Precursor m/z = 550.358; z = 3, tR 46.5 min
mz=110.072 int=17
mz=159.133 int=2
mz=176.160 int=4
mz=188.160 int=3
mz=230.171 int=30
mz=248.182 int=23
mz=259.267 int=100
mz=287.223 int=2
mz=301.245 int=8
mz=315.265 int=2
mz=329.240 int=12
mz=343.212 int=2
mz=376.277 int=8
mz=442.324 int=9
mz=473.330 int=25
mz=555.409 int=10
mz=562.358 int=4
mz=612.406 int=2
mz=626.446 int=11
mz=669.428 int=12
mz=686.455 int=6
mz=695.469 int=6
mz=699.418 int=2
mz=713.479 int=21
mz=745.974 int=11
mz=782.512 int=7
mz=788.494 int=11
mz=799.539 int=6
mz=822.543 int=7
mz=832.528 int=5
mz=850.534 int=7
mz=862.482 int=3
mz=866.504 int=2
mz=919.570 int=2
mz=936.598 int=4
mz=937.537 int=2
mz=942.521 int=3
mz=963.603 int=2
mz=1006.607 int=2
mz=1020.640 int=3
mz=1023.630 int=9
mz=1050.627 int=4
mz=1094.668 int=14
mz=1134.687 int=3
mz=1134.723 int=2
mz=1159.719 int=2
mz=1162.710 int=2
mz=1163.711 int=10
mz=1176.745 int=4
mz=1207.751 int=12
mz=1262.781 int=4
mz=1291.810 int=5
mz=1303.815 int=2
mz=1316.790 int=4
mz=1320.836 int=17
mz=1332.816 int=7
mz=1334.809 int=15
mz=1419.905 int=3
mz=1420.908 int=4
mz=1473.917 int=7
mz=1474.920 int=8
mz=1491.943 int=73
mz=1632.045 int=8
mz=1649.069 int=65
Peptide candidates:
* (tmt)-VLLASHLGRPK(tmt): very strong, 99%
Modifications: a TMT 6/10/11-plex tag on the N-terminus and a TMT 6/10/11-plex tag on K11
Elemental formula: C70[13C]8H135N19[15N]2O17
Monoisotopic mass: 1648.0554 Da
Explained intensity: 50%
Backbone bonds with an ion: 10 of 10
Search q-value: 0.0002
Protein match: Phosphoglycerate kinase (pgk, P40924)
Taxon: Bacillus subtilis
Precursor neutral mass: 1648.052 Da
Order not fixed by the main ion series: none
Fragment ions:
1649.069  prec
230.171  tag ion
473.330  y2
713.479  b5
110.072  imm. H
1320.836  y10
1094.668  y8
329.240  b1
669.428  y4-NH3
1207.751  y9
626.446  b4
555.409  b3
442.324  b2
1023.630  y7
376.277  y1
301.245  a1
850.534  b6
782.512  y5-NH3
822.543  a6
686.455  y4
799.539  y5
695.469  b5-H2O
832.528  b6-H2O
1176.745  b9
936.598  y6
1020.640  b8
1159.719  b9-NH3
1303.815  y10-NH3
919.570  y6-NH3
612.406  y3-NH3
1006.607  y7-NH3

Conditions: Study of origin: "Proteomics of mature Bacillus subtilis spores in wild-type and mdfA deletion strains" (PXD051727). Origin (species): Bacillus subtilis PY79. Sample conditions: strain: PY79; material: mature spores; extract: high pH reversed-phase peptide fraction; fraction: 8. The sample was digested using trypsin. Measured on Orbitrap Fusion.